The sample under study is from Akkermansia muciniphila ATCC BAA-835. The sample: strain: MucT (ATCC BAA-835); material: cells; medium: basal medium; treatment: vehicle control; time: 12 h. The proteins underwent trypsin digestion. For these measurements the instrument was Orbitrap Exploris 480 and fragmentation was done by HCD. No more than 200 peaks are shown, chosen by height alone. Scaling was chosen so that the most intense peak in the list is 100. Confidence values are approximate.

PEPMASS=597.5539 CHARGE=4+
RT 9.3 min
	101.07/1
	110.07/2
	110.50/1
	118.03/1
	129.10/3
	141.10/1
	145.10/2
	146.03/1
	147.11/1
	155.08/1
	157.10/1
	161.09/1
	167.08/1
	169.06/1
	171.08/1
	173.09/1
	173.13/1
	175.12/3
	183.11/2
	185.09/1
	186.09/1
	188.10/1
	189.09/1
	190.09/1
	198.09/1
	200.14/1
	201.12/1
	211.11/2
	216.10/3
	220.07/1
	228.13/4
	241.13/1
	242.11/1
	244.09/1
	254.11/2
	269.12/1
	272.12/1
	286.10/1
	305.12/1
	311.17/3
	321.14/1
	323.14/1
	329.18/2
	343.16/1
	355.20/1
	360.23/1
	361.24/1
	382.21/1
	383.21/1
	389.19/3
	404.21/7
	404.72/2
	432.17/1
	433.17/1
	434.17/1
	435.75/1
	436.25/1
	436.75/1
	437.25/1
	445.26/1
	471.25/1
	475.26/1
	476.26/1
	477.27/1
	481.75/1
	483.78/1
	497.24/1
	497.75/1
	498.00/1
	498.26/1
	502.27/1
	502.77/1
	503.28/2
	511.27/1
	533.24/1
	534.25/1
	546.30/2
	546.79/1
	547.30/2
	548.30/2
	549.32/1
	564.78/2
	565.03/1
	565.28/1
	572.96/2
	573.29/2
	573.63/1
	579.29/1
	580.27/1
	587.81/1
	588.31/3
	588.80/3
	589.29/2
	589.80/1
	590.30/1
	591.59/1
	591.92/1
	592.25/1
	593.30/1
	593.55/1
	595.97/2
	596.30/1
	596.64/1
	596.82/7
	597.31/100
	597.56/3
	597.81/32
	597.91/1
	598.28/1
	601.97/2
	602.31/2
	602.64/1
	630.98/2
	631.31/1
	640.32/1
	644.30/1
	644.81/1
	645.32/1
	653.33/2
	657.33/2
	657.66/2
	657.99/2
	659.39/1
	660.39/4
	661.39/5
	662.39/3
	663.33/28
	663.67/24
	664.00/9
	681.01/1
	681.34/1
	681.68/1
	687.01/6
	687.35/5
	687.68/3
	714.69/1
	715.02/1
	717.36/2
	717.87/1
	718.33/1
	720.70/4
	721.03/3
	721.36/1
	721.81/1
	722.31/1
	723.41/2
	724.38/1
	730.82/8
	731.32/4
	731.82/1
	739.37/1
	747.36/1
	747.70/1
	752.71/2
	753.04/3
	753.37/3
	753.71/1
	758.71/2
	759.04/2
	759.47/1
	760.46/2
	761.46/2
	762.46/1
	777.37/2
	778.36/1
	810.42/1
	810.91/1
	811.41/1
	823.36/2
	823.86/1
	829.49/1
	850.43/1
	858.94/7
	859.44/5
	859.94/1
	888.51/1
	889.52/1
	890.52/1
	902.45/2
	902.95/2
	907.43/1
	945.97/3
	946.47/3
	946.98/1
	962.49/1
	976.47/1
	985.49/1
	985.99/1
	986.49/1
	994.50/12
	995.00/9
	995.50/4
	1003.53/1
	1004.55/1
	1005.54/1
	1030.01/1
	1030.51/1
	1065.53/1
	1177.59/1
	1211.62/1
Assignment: INTAPSSPWKQSQGKHEQAHR - 0.99
Mods: none
Chemical formula: C102H159N35O32
Calculated monoisotopic mass: 2386.1890 Da
Cleavages seen: 16 of 20
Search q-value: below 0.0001
Taxon: Akkermansia muciniphila
Neutral mass: 2386.186 Da
Peak annotations: 101.07 immonium Q, 110.07 immonium H, 145.10 TA-CO internal, 155.08 TA-H2O internal, 157.10 PS-CO internal, 167.08 PS-H2O internal, 173.09 TA internal, 175.12 y1, 185.09 PS internal, 186.09 QG internal, 188.10 NT-CO internal, 198.09 NT-H2O internal, 200.14 a2, 211.11 b2-NH3, 216.10 NT internal, 228.13 b2, 254.11 PSS-H2O internal, 272.12 PSS internal, 311.17 b3-H2O, 329.18 b3, 343.16 APSS internal, 382.21 b4-H2O, 389.19 y6^2+, 481.75 y8^2+, 511.27 y4, 572.96 y14^3+, 573.29 y14^3+ M+1, 573.63 y14^3+ M+2, 589.29 y10^2+, 589.80 y10^2+ M+1, 590.30 y10^2+ M+2, 593.30 precursor-NH3^4+, 593.55 precursor-NH3^4+ M+1, 601.97 y15^3+, 602.31 y15^3+ M+1, 602.64 y15^3+ M+2, 630.98 y16^3+, 631.31 y16^3+ M+1, 640.32 y5, 644.81 y11-NH3^2+, 653.33 y11^2+, 663.33 y17^3+, 663.67 y17^3+ M+1, 664.00 y17^3+ M+2, 687.01 y18^3+, 687.35 y18^3+ M+1, 687.68 y18^3+ M+2, 717.36 y12^2+, 717.87 y12^2+ M+1, 720.70 y19^3+, 721.03 y19^3+ M+1, 721.36 y19^3+ M+2, 758.71 y20^3+, 759.04 y20^3+ M+1, 777.37 y6, 810.42 y13^2+, 810.91 y13^2+ M+1, 811.41 y13^2+ M+2, 850.43 y14-NH3^2+, 858.94 y14^2+, 859.44 y14^2+ M+1, 859.94 y14^2+ M+2, 902.45 y15^2+, 902.95 y15^2+ M+1, 945.97 y16^2+, 946.47 y16^2+ M+1, 946.98 y16^2+ M+2, 962.49 y8, 985.49 y17-H2O^2+, 985.99 y17-H2O^2+ M+1, 986.49 y17-H2O^2+ M+2, 994.50 y17^2+, 995.00 y17^2+ M+1, 995.50 y17^2+ M+2, 1030.01 y18^2+, 1030.51 y18^2+ M+1, 1065.53 b10-NH3, 1177.59 y10